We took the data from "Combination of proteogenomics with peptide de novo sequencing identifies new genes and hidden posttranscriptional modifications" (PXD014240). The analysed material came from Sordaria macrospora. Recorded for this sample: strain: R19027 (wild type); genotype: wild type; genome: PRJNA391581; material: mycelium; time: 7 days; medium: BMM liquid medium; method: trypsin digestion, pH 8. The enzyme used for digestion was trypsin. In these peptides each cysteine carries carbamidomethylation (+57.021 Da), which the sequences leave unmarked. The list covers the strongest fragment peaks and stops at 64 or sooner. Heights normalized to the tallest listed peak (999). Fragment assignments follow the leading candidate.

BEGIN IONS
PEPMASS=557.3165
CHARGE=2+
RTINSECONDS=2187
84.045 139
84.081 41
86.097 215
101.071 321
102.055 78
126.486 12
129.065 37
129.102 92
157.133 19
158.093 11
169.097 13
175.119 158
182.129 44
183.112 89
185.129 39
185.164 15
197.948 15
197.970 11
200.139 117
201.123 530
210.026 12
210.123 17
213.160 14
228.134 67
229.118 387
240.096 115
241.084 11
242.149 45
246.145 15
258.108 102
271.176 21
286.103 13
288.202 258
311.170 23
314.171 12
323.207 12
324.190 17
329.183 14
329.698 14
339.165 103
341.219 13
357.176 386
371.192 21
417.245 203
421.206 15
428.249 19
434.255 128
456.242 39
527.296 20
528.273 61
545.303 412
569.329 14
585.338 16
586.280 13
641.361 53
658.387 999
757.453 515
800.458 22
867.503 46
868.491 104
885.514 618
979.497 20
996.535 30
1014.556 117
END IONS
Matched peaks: y1 175.119, y2 288.202, y3 417.245, y4 545.303, y5 658.387, y5^2+ 329.698, y6 757.453, y7 885.514, y8 1014.556, b2 229.118, b3 357.176, b4 456.242, b5 569.329, y1-NH3 158.093, y2-NH3 271.176, y4-H2O 527.296, y4-NH3 528.273, y5-NH3 641.361, y7-H2O 867.503, y7-NH3 868.491, y7-H2O^2+ 434.255, b3-H2O 339.165, a2 201.123, a3 329.183, a4 428.249, internal VL-CO 185.164, internal QV-CO 200.139, internal VL 213.160, internal QV 228.134, internal EQ-H2O 240.096, internal LQ 242.149, internal EQ 258.108, internal QVL 341.219, internal LQE 371.192, immonium E-H2O 84.045, immonium L/I 86.097, immonium Q 101.071, immonium E 102.055
Possible identities:
1. VEQVLQEIR 99%
PTMs: none
Formula: C48H84N14O16
Source protein: BAR domain-containing protein (SMACR_03144, A0A8S9A0L1)
Location: 245-253
Taxon: Sordaria macrospora
Neutral mass: 1112.618 Da
Residues the ladder does not order: none